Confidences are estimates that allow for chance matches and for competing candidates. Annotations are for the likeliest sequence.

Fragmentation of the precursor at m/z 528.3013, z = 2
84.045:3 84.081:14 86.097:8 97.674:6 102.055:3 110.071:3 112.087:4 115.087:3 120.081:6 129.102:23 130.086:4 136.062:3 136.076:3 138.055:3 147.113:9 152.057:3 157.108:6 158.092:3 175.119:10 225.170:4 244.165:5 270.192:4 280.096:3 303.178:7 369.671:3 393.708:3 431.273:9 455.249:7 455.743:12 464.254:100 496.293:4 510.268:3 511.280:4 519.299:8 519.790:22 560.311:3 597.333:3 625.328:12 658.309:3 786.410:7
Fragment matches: Imm-E-18 = 84.05 | Imm-K-17 = 84.08 | Imm-L/I = 86.10 | Imm-E = 102.06 | Imm-R-17 = 112.09 | y1-18 = 129.10 | y1-17 = 130.09 | y1 = 147.11 | b2 = 270.19 | y6(2+) = 393.71 | y3 = 431.27 | b7(2+) = 455.25 | precursor-18(2+) = 519.30 | precursor-17(2+) = 519.79 | y4 = 560.31 | a5 = 597.33 | b5 = 625.33 | y6 = 786.41
Top candidate: RLPEEQRK (confidence 95%)
Calculated monoisotopic mass: 1054.5883 Da
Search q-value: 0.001
Neutral mass: 1054.588 Da

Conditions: The sample was digested using trypsin. Tandem mass spectra were obtained on Q Exactive Plus by means of HCD fragmentation.